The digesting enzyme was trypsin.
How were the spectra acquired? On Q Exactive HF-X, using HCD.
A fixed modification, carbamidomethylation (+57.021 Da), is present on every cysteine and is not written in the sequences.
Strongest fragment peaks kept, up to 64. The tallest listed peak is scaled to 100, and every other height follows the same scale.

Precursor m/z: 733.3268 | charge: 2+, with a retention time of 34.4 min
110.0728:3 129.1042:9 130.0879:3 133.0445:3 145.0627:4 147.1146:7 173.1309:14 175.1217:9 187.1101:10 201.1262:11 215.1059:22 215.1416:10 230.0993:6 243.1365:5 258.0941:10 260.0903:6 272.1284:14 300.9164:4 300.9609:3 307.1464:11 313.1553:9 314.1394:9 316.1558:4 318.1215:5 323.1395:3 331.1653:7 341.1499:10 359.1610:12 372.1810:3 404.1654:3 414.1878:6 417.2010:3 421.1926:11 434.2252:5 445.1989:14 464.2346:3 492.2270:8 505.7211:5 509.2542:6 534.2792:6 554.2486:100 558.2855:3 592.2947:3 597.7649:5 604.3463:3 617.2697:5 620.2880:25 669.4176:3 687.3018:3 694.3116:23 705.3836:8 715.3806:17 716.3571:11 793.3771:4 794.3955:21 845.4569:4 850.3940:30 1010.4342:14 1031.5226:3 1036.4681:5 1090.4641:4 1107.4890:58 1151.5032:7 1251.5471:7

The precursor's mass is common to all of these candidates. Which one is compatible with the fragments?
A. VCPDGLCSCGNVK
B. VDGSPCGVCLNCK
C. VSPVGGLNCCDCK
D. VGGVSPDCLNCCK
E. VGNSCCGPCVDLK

Answer: B (VDGSPCGVCLNCK).

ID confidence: almost certain
Matched peaks: 147.1146 y1, 307.1464 y2, 421.1926 y3, 534.2792 y4, 694.3116 y5, 793.3771 y6, 850.3940 y7, 1010.4342 y8, 505.7211 y8++, 1107.4890 y9, 554.2486 y9++, 597.7649 y10++, 1251.5471 y11, 215.1059 b2, 272.1284 b3, 359.1610 b4, 129.1042 y1-H2O, 130.0879 y1-NH3, 404.1654 y3-NH3, 1090.4641 y9-NH3, 617.2697 y11-H2O++, 341.1499 b4-H2O, 187.1101 a2, 331.1653 a4, 145.0627 GS internal, 230.0993 PC-CO internal, 258.0941 PC internal, 260.0903 DGS internal, 414.1878 PCGV internal, 687.3018 PCGVCL internal, 133.0445 Imm-C(cam)